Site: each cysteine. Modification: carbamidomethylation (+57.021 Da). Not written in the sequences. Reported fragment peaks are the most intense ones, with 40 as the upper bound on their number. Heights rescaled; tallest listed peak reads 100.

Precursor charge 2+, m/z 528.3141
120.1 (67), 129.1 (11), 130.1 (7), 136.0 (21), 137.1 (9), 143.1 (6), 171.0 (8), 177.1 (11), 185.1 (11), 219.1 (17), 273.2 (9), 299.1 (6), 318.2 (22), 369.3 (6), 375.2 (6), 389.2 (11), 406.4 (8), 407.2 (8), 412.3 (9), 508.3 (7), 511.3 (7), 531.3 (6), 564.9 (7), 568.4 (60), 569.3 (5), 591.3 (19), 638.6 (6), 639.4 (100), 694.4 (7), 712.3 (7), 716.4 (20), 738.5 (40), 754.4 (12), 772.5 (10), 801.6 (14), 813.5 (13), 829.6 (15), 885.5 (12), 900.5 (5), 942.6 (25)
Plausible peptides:
- LGFVAGVINR[+10.0083] (prob. 99%)
Modifications: a heavy SILAC label on R10
Bond coverage: 9 of 9
Residues whose order the peaks leave open: none
Matched peaks:
120.1 67 Imm-F
129.1 11 none
130.1 7 none
136.0 21 none
137.1 9 none
143.1 6 a2
171.0 8 b2
177.1 11 none
185.1 11 y1
219.1 17 none
273.2 9 none
299.1 6 y2
318.2 22 b3
369.3 6 none
375.2 6 none
389.2 11 a4
406.4 8 none
407.2 8 none
412.3 9 y3
508.3 7 none
511.3 7 y4
531.3 6 none
564.9 7 none
568.4 60 y5
569.3 5 y5 13C
591.3 19 none
638.6 6 none
639.4 100 y6
694.4 7 none
712.3 7 none
716.4 20 none
738.5 40 y7
754.4 12 none
772.5 10 none
801.6 14 none
813.5 13 none
829.6 15 none
885.5 12 y8
900.5 5 none
942.6 25 y9

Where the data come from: The sample was obtained from Homo sapiens. Recorded for this sample: strain: HEK293 Flp-In T-REx; material: whole cell lysate; medium: SILAC DMEM high glucose with 10% dialyzed FBS; time: 72 h after siRNA transfection; silac mix: TRABD siRNA versus non-targeting siRNA. Protease: trypsin. Measured on Orbitrap Ascend (HCD). Low-resolution MS/MS; allow 0.5 m/z on fragment masses.